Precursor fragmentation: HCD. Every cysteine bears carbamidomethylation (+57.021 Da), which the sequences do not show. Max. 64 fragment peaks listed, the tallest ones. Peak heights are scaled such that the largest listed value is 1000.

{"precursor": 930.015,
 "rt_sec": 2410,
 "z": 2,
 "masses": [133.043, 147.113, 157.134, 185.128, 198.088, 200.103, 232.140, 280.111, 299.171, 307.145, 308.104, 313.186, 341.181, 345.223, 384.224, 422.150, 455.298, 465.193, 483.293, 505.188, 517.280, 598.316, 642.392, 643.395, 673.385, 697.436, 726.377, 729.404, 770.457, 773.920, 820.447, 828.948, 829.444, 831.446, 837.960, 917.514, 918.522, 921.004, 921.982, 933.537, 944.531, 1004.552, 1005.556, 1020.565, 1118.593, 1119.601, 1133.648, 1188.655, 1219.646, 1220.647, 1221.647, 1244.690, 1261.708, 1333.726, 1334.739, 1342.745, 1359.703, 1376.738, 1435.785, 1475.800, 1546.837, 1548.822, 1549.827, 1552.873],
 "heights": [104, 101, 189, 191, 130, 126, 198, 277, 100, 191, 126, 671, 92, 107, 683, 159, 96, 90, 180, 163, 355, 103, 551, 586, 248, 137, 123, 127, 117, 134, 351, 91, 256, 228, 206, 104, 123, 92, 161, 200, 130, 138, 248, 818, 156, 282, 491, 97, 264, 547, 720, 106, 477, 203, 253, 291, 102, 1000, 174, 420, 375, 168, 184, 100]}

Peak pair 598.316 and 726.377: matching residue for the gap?
That is a gap of 128.061, so it matches glutamine (Q) (residue mass 128.059).

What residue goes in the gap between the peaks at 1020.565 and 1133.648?
It works out to 113.083, which fits leucine or isoleucine (L/I) (residue mass 113.084).

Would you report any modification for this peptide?
The answer is no.

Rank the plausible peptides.
ALQAVDQLSLFRPLCK
Probability correct: 0.99

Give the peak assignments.
imm C(cam)	133.043
y1	147.113
a2	157.134
b2	185.128
QA internal	200.103
QAV internal	299.171
y2	307.145
b3	313.186
b4	384.224
a5	455.298
b5	483.293
y4	517.280
b6	598.316
y5	673.385
b7	726.377
y12-18^2+	729.404
y13^2+	773.920
y6	820.447
y14-18^2+	828.948
y14-17^2+	829.444
y14^2+	837.960
p-18^2+	921.004
y7	933.537
y8	1020.565
y9	1133.648
y10-17	1244.690
y10	1261.708
b12	1342.745
y11-17	1359.703
y11	1376.738
y12	1475.800
y13	1546.837
b14	1552.873